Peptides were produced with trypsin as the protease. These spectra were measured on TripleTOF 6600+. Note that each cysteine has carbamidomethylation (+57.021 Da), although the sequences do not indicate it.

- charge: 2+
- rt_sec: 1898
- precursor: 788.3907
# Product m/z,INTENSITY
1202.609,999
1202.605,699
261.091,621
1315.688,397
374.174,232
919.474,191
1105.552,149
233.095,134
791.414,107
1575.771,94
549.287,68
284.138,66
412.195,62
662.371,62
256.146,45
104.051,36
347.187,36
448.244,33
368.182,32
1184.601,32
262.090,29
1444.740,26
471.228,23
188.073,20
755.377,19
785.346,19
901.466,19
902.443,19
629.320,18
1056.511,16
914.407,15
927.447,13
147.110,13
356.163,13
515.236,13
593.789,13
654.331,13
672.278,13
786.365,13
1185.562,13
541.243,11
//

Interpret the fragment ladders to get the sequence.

Precursor: m/z 788.3907; charge: 2+; neutral mass: 1574.767 Da.

Stepping through the y ions from the C-terminus, beginning from water plus a proton (19.018):
y1 147.110: +128.092 = K
y? 448.244: +301.134 = a gap (residues unknown)
y? 549.287: +101.043 = T
y? 662.371: +113.084 = L/I
y? 791.414: +129.043 = E
y? 919.474: +128.060 = Q
y? 1105.552: +186.078 = W
y? 1202.605: +97.053 = P
y? 1315.688: +113.083 = L/I
y? 1444.740: +129.052 = E
Step from the final y ion to the whole peptide (MH+): 131.03 = M

b ions in order from the N-terminus, measured from a proton (1.007):
b2 261.091: +260.084 = a gap, perhaps E + M
b3 374.174: +113.083 = L/I
b4 471.228: +97.054 = P
b? 914.407: +443.179 = a gap (residues unknown)

The steps fix MELPWQELT<301.134>K, where a mass stands for residues that they leave open. Any L could be I.

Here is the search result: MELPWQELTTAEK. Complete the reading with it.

TAE accounts for the 301.134 gap (calc. 301.127).
Peptide mass: 1574.765 Da (calculated).

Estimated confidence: near certain
Labelled peaks:
mz,ion
147.110,y1
448.244,y4
549.287,y5
662.371,y6
791.414,y7
919.474,y8
1105.552,y9
1202.605,y10
1315.688,y11
1444.740,y12
261.091,b2
374.174,b3
471.228,b4
914.407,b7
901.466,y8-18
902.443,y8-17
1184.601,y10-18
356.163,b3-18
233.095,a2
1575.771,prec
256.146,internal PW-28
284.138,internal PW
412.195,internal PWQ
541.243,internal PWQE
755.377,internal PWQELT
104.051,immonium M